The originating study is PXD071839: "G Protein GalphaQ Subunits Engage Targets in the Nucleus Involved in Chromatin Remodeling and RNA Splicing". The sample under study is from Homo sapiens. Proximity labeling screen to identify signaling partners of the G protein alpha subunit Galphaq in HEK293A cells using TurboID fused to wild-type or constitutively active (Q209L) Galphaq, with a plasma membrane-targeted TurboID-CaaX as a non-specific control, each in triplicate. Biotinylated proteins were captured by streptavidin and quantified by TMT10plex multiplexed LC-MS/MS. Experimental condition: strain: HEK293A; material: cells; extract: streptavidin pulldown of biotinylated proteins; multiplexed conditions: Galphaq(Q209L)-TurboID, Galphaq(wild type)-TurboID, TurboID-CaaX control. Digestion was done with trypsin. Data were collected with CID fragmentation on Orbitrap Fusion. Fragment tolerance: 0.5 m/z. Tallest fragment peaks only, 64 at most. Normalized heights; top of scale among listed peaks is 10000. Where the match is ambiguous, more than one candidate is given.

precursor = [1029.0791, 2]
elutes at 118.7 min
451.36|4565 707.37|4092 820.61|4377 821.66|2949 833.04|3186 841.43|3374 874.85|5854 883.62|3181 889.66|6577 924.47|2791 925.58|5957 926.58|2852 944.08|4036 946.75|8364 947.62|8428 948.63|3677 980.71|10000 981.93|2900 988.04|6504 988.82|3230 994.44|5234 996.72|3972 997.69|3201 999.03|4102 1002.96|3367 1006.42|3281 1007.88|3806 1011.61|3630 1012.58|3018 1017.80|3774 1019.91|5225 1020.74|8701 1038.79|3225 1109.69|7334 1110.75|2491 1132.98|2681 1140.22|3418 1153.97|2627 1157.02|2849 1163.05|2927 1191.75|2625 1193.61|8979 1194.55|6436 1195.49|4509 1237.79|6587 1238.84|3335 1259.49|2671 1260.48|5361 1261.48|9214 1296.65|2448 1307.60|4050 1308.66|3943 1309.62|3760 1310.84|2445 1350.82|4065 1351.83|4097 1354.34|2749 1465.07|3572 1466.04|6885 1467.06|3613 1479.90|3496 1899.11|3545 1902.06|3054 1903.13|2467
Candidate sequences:
1. [+304.2071]-AYEEQLAQLQQK[+304.2071] (0.99)
Formula: C79[13C]14H151N19[15N]4O28
Monoisotopic mass: 2056.1450 Da
Precursor mass error: -0.7 ppm
Matched intensity: 18%
Protein: Golgin subfamily A member 4 (GOLGA4, Q13439)
Neutral mass: 2056.144 Da
Assignments:
  451.36 y1
  820.61 y4
  1132.98 y7
  925.58 b5
  1109.69 b7
  1237.79 b8
  1350.82 b9
  821.66 y4 M+1
  926.58 b5 M+1
  1110.75 b7 M+1
  1238.84 b8 M+1
  1351.83 b9 M+1